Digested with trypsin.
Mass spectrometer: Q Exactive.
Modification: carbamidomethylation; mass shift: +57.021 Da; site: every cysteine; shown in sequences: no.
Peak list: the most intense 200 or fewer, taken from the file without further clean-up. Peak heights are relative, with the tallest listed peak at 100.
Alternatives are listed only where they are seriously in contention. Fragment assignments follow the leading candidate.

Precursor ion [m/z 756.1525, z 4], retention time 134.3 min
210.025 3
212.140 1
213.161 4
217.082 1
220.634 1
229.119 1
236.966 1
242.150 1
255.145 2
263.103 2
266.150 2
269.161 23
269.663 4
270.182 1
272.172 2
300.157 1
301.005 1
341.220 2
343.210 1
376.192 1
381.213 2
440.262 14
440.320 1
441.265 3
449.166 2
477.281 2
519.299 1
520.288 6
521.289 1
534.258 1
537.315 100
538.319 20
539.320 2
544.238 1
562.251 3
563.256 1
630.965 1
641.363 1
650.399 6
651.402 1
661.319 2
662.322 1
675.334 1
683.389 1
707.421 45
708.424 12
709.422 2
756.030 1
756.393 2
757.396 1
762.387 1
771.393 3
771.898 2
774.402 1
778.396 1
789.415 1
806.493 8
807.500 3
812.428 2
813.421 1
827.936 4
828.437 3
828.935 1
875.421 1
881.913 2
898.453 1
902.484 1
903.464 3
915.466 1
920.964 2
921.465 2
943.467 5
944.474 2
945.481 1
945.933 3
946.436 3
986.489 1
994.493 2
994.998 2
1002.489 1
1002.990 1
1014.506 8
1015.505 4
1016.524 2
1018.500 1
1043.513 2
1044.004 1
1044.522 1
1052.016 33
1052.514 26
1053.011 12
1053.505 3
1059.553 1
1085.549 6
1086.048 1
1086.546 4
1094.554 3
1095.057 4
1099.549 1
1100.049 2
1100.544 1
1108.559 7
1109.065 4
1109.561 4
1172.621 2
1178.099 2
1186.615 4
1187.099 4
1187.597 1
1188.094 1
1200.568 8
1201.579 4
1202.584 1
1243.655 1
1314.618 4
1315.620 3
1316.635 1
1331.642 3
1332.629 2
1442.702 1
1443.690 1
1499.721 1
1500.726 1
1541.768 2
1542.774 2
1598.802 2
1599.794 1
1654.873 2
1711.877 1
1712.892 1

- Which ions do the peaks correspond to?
  b2 213.16; y4²⁺ 220.63; int(DL) 229.12; int(LQ) 242.15; y2-NH3 255.15; int(FD) 263.10; int(PPA) 266.15; y5²⁺ 269.16; y5²⁺+i 269.66; int(VLG) 270.18; y2 272.17; int(LGE) 300.16; b3 341.22; y3 343.21; b4-NH3 381.21; y4 440.26; y4+i 441.27; int(GEFD) 449.17; y5-NH3 520.29; y5-NH3+i 521.29; y5 537.32; y5+i 538.32; y5+2i 539.32; y6 650.40; y6+i 651.40; b6 683.39; y7 707.42; y7+i 708.42; y7+2i 709.42; b14-H2O²⁺ 762.39; b14²⁺ 771.39; b14²⁺+i 771.90; y8 806.49; y8+i 807.50; b7 812.43; b15²⁺ 827.94; b15²⁺+i 828.44; b15²⁺+2i 828.94; b17²⁺ 920.96; b17²⁺+i 921.47; b8 943.47; b8+i 944.47; b8+2i 945.48; b18²⁺ 994.49; b18²⁺+i 995.00; b9 1014.51; b9+i 1015.51; b19-NH3²⁺ 1043.51; b19²⁺ 1052.02; b19²⁺+i 1052.51; b19²⁺+2i 1053.01; b19²⁺+3i 1053.51; b10 1085.55; b10+i 1086.55; b20-H2O²⁺ 1099.55; b20-NH3²⁺ 1100.05; b20-NH3²⁺+i 1100.54; b20²⁺ 1108.56; b20²⁺+i 1109.07; b20²⁺+2i 1109.56; b22-NH3²⁺ 1178.10; b11 1200.57; b11+i 1201.58; b11+2i 1202.58; b12 1314.62; b12+i 1315.62; b12+2i 1316.64; b13 1442.70; b14 1541.77; b14+i 1542.77; b15 1654.87; b16 1711.88; b16+i 1712.89

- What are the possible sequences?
  VLQGEREMAADNKVLGEFDLVGIPPAPR
Assignment confidence: almost certain

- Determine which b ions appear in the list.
  b2, b3, b6, b7, b8, b9, b10, b11, b12, b13, b14, b15, b16, b17, b18, b19 and b20.

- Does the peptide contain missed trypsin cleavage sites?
  Cleavage did not occur after R6 and K13; the total is 2.

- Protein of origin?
  Heat shock 70 kDa protein 9, mitochondrial (HSP70-9, Q8GUM2), residues 484 to 511; it is shared, with other genes numbering 1.